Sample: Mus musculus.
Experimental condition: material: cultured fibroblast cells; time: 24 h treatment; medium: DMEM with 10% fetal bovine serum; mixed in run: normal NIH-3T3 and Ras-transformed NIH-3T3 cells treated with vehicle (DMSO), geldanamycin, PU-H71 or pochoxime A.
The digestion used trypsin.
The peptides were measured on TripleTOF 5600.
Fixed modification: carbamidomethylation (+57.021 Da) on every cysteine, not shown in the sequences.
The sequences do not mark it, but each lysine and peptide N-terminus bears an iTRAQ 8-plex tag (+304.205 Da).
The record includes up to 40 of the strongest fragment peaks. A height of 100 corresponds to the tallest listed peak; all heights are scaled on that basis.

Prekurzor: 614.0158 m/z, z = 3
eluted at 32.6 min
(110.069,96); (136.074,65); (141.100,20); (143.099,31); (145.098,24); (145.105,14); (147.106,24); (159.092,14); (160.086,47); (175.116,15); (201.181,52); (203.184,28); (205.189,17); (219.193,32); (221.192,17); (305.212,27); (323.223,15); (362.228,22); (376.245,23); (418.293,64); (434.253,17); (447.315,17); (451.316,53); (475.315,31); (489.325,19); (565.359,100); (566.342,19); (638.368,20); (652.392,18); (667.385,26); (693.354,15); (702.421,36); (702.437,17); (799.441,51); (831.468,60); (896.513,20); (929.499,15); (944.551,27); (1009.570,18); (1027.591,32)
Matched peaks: y1+ 451.316, y2+ 566.342, y3+ 667.385, y5+ 896.513, y6+ 1009.570, b1+ 418.293, b2+ 565.359, b3+ 702.421, b4+ 831.468, b5+ 944.551, b6-H2O+ 1027.591, H immonium 110.069, intact tag 305.212
Sequence: IFHELTQTDK
Confidence in the match: 99%
Mass error: -5.2 ppm; Matched intensity: 46%; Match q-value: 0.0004; Organism: Mus musculus; Measured neutral mass: 1839.026 Da; Order not fixed by the main ion series: T6-Q7